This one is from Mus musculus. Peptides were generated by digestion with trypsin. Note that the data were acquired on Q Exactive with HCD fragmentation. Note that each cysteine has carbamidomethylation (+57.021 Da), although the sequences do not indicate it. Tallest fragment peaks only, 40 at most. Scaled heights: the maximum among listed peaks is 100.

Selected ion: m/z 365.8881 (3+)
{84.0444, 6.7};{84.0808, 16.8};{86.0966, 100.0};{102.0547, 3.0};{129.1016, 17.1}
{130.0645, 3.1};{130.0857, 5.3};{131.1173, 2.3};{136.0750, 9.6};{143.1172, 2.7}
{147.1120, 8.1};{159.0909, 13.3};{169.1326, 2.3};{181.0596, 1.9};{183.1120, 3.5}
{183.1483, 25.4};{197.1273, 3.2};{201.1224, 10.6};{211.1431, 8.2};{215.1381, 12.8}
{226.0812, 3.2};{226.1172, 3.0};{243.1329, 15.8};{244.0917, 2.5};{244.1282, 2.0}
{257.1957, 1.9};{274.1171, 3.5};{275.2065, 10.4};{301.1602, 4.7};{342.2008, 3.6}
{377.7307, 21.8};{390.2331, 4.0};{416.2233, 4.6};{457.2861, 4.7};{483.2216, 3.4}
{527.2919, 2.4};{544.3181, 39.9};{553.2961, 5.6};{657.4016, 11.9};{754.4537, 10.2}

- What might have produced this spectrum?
  IEVPISGRPK [firm, 99%]

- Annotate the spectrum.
  m/z 86.10: L/I immonium
m/z 544.32: y5
m/z 183.15: internal PI-CO
m/z 377.73: y7++
m/z 129.10: y1-H2O
m/z 84.08: K-NH3 immonium
m/z 243.13: b2
m/z 215.14: a2
m/z 657.40: y6
m/z 201.12: internal IS
m/z 754.45: y7
m/z 211.14: internal PI
m/z 147.11: y1
m/z 84.04: E-H2O immonium
m/z 130.09: y1-NH3
m/z 301.16: internal SGR
m/z 457.29: y4
m/z 342.20: b3
m/z 183.11: internal IS-H2O
m/z 197.13: internal VP
m/z 102.05: E immonium
m/z 527.29: y5-NH3
m/z 169.13: internal VP-CO

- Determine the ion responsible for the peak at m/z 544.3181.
  m/z 544.3181 is identified as y5, representing the last 5 residues (SGRPK), charge 1+.

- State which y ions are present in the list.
  y1, y4, y5, y6 and y7.